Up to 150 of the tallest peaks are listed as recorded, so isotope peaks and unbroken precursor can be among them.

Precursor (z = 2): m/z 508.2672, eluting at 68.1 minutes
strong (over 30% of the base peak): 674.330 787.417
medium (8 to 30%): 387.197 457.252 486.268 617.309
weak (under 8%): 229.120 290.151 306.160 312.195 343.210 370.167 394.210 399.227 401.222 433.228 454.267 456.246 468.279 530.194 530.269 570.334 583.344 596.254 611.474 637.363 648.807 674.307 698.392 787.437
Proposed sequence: DLLGMVPDR
Probability correct: 99%
Modifications: none
Share of listed intensity explained: 82%
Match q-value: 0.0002
Measured neutral mass: 1014.520 Da
Order not shown by the fragments: D1-L2, D8-R9
Fragment assignments: 290.15 (y2); 387.20 (y3); 486.27 (y4); 617.31 (y5); 674.33 (y6); 787.42 (y7); 394.21 (y7^2); 229.12 (b2); 399.23 (b4); 530.27 (b5); 370.17 (y3-17); 401.22 (internal LGMV)

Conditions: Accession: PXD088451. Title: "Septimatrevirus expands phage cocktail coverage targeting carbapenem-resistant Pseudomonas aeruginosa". The enzyme used for digestion was trypsin. Instrument | timsTOF HT.